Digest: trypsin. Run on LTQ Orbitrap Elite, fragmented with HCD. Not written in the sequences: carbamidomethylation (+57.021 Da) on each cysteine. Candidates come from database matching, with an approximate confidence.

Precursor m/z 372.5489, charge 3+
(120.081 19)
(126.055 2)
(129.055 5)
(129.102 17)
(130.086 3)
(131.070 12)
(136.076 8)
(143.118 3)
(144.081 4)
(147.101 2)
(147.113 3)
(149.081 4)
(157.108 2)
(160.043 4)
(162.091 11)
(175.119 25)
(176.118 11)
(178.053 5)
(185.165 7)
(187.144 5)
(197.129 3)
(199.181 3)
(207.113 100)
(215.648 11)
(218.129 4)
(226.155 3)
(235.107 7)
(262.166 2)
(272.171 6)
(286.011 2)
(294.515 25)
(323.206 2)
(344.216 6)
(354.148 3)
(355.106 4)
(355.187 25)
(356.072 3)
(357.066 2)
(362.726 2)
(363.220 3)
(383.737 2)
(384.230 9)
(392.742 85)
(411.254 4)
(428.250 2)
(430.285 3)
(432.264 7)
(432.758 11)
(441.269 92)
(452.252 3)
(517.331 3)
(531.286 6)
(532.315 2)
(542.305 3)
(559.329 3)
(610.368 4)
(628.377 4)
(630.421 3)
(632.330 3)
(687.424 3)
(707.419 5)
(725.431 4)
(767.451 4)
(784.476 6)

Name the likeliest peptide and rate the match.
SFPPKEVRR
Match probability: 99%

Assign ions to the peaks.
| m/z | ion |
|---|---|
| 175.119 | y1+ |
| 430.285 | y3+ |
| 215.648 | y3++ |
| 559.329 | y4+ |
| 687.424 | y5+ |
| 344.216 | y5++ |
| 784.476 | y6+ |
| 392.742 | y6++ |
| 262.166 | y6+++ |
| 441.269 | y7++ |
| 294.515 | y7+++ |
| 235.107 | b2+ |
| 157.108 | y1-H2O+ |
| 542.305 | y4-NH3+ |
| 767.451 | y6-NH3+ |
| 383.737 | y6-H2O++ |
| 384.230 | y6-NH3++ |
| 432.264 | y7-H2O++ |
| 432.758 | y7-NH3++ |
| 207.113 | a2+ |
| 226.155 | internal PK |
| 323.206 | internal PPK |
| 452.252 | internal PPKE |
| 610.368 | internal PKEVR |
| 707.419 | internal PPKEVR |
| 120.081 | immonium F |